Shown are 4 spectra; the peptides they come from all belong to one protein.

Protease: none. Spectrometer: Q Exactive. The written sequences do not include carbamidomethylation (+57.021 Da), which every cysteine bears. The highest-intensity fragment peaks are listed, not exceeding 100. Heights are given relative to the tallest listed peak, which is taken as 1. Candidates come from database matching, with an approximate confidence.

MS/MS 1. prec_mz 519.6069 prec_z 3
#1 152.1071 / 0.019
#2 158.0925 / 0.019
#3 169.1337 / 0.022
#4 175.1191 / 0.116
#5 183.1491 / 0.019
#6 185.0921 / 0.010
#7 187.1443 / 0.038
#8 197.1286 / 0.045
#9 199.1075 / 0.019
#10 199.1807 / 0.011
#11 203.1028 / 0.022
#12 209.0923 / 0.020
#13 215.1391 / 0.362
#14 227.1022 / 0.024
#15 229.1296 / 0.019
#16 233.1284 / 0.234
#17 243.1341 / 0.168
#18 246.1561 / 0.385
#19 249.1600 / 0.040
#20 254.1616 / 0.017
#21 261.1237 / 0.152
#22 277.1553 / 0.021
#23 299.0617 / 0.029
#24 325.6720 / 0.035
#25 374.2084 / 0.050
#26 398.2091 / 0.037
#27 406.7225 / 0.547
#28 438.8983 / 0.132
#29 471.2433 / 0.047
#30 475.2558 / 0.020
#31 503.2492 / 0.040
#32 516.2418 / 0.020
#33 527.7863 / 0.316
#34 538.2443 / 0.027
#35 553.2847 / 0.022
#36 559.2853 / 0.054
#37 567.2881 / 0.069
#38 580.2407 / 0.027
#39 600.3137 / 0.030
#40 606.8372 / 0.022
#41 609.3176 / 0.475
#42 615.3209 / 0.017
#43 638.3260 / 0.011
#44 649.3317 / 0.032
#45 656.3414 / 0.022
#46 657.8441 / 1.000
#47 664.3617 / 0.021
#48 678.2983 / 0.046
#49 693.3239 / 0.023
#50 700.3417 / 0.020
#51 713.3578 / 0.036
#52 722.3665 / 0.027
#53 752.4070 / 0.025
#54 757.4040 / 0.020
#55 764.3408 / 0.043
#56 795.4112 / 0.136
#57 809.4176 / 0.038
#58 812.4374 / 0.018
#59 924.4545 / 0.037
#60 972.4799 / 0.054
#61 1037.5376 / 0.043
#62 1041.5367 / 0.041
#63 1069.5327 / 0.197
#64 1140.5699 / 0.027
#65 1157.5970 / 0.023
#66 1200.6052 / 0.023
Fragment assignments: 657.84 = y11^2 | 406.72 = y7^2 | 609.32 = y10^2 | 246.16 = y2 | 215.14 = a2 | 527.79 = y9^2 | 233.13 = internal-PY-CO | 243.13 = b2 | 261.12 = internal-PY | 795.41 = y7-NH3 | 438.90 = y11^3 | 175.12 = y1 | 567.29 = internal-PRSPE | 559.29 = y5 | 374.21 = internal-PYL | 471.24 = y8^2 | 1037.54 = y9-NH3 | 249.16 = internal-YL-CO | 503.25 = b4 | 924.45 = y8-NH3 | 398.21 = y7-NH3^2 | 713.36 = y12-H2O^2 | 649.33 = y11-NH3^2 | 600.31 = y10-H2O^2 | 722.37 = y12^2 | 227.10 = internal-EP | 1200.61 = y10-NH3 | 277.16 = internal-YL | 475.26 = a4 | 209.09 = internal-EP-H2O | 229.13 = y2-NH3 | 158.09 = y1-NH3 | 199.11 = internal-EP-CO | 812.44 = y7 | 254.16 = internal-PR | 638.33 = internal-PRSPEA | 185.09 = internal-SP
Call: LEPYLEPRSPEAR 99%

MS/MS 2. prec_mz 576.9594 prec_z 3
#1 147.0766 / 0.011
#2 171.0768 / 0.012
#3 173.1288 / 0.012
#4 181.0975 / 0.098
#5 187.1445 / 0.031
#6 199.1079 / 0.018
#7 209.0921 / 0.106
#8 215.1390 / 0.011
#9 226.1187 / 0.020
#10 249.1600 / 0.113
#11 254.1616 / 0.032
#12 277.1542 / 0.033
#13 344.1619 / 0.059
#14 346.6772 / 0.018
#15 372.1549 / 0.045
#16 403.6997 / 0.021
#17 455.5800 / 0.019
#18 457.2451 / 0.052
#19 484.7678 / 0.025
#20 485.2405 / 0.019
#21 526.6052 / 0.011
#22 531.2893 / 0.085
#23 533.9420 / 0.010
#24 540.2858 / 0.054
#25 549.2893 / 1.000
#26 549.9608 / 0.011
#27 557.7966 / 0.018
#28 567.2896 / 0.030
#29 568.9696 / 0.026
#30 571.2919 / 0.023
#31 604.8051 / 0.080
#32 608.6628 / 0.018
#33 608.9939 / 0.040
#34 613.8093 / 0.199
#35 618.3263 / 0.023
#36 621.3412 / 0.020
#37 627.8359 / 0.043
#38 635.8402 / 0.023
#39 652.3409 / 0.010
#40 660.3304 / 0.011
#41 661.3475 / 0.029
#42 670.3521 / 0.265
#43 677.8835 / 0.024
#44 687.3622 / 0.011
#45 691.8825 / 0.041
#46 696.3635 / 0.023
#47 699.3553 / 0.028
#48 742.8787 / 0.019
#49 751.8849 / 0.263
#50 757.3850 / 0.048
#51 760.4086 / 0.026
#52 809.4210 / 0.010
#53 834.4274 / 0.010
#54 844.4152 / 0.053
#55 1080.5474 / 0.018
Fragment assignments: 549.29 = y10^2 | 670.35 = y12^2 | 751.88 = y13^2 | 613.81 = y11^2 | 249.16 = internal-YL-CO | 209.09 = b2-H2O | 531.29 = y5 | 604.81 = y11-H2O^2 | 540.29 = y10-H2O^2 | 844.42 = y8 | 757.39 = y7 | 372.15 = b3-H2O | 277.15 = internal-YL | 254.16 = internal-PR | 567.29 = internal-PRSPE | 661.35 = y12-H2O^2 | 485.24 = b4-H2O | 742.88 = y13-H2O^2 | 199.11 = a2 | 1080.55 = y10-NH3 | 660.33 = y6 | 533.94 = y14^3
Call: EPYLEPRSPEARGVE 99%

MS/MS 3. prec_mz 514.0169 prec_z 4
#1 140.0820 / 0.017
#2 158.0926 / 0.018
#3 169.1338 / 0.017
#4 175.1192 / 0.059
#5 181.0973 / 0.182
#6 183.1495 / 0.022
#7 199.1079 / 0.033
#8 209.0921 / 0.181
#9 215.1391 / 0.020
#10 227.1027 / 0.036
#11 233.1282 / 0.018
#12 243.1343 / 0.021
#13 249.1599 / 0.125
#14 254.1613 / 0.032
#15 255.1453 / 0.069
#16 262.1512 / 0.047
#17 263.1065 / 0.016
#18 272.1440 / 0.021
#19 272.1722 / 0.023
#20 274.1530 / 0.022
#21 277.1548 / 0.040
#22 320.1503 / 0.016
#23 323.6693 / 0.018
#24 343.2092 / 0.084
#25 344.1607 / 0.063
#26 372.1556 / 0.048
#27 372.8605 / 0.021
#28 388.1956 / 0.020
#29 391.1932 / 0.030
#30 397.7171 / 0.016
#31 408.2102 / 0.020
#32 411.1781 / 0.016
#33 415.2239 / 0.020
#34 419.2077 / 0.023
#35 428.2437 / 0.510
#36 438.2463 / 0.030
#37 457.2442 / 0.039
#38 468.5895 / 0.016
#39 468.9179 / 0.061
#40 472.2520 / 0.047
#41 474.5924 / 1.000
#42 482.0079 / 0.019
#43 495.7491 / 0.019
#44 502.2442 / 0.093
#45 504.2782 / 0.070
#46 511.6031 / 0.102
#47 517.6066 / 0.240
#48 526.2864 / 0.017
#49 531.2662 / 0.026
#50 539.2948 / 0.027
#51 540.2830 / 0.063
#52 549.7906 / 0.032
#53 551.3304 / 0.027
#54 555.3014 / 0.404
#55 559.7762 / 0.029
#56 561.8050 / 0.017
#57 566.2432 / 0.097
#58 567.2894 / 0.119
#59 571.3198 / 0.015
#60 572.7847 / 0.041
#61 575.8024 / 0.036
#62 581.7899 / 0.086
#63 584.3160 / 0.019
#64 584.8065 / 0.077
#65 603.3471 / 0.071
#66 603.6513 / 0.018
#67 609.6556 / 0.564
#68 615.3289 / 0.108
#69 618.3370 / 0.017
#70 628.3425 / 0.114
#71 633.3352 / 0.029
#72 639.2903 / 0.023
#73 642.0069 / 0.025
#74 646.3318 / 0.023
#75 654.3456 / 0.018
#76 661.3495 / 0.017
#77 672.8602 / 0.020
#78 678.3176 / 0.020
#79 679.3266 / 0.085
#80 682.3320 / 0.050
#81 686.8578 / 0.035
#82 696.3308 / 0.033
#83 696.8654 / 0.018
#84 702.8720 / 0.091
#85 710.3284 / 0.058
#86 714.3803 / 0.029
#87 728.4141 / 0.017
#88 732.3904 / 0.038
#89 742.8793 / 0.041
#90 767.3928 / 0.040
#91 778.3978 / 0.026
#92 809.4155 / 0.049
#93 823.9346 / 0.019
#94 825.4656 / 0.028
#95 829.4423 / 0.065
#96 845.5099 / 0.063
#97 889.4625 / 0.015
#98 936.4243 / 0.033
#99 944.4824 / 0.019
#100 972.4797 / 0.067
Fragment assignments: 474.59 = y13^3 | 609.66 = y16^3 | 428.24 = y8^2 | 555.30 = y15^3 | 517.61 = y14^3 | 209.09 = b2-H2O | 249.16 = internal-YL-CO | 567.29 = internal-PRSPE | 628.34 = y6 | 702.87 = y13-NH3^2 | 343.21 = y3 | 584.81 = y11^2 | 255.15 = y2-NH3 | 972.48 = b8 | 175.12 = y1 | 372.16 = b3-H2O | 472.25 = y4 | 262.15 = y7^3 | 277.15 = internal-YL | 767.39 = y14-NH3^2 | 575.80 = y11-H2O^2 | 227.10 = b2 | 199.11 = a2 | 254.16 = y2-H2O | 438.25 = internal-PRSP | 642.01 = y17^3 | 272.17 = y2 | 243.13 = internal-LE | 215.14 = internal-LE-CO | 823.93 = y15-NH3^2 | 944.48 = a8 | 158.09 = y1-NH3 | 654.35 = y12-NH3^2 | 571.32 = y5
Call: EPYLEPRSPEARGVEAPR 98%

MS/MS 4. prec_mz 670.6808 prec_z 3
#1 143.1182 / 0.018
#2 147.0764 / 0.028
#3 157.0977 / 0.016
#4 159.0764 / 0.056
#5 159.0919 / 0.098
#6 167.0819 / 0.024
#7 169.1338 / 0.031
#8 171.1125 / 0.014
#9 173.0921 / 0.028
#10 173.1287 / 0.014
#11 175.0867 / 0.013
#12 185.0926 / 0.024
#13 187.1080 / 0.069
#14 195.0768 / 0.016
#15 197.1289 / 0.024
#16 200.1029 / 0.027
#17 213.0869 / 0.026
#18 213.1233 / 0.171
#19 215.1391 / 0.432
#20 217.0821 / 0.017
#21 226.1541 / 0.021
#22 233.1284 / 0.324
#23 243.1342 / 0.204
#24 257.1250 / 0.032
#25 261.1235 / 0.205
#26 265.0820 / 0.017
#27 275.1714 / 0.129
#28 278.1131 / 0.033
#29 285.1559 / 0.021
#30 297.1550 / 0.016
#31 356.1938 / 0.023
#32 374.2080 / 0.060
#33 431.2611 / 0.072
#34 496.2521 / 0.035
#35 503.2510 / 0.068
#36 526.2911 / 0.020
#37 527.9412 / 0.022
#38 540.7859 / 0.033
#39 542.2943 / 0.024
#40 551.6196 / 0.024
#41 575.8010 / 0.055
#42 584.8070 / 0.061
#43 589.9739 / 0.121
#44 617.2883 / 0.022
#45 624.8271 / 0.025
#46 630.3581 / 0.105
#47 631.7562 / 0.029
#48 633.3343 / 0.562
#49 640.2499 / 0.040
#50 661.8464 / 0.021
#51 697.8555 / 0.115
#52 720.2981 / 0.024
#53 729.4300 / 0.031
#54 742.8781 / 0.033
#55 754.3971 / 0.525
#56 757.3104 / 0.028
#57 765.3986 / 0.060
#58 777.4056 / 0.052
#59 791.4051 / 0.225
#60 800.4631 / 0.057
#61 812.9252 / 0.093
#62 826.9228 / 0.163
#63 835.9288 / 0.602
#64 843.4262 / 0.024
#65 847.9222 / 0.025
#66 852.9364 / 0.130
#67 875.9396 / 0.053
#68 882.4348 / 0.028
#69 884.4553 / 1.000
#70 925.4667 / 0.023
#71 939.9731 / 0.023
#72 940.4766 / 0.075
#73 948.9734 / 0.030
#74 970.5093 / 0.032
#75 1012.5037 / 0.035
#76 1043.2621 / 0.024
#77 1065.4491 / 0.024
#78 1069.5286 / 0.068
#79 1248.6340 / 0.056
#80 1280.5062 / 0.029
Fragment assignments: 884.46 = y16^2 | 835.93 = y15^2 | 633.33 = y12^2 | 754.40 = y14^2 | 215.14 = a2 | 233.13 = internal-PY-CO | 261.12 = internal-PY | 243.13 = b2 | 826.92 = y15-H2O^2 | 589.97 = y16^3 | 697.86 = y13^2 | 187.11 = y2 | 503.25 = b4 | 584.81 = y11^2 | 374.21 = internal-PYL | 1248.63 = y12-NH3 | 575.80 = y11-H2O^2 | 875.94 = y16-NH3^2 | 1012.50 = y10 | 948.97 = y17^2 | 167.08 = internal-SP-H2O | 185.09 = internal-SP | 939.97 = y17-H2O^2 | 925.47 = y9 | 157.10 = internal-GV
Call: LEPYLEPRSPEARGVEAP 99%

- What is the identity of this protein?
  Torsin-3A (Tor3a, Q9ER38, Mus musculus).

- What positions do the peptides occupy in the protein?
  LEPYLEPRSPEAR (236-248), LEPYLEPRSPEARGVEAP (236-253), EPYLEPRSPEARGVE (237-251), EPYLEPRSPEARGVEAPR (237-254).

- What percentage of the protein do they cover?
  Residue count: 19 covered of 385 total (5%).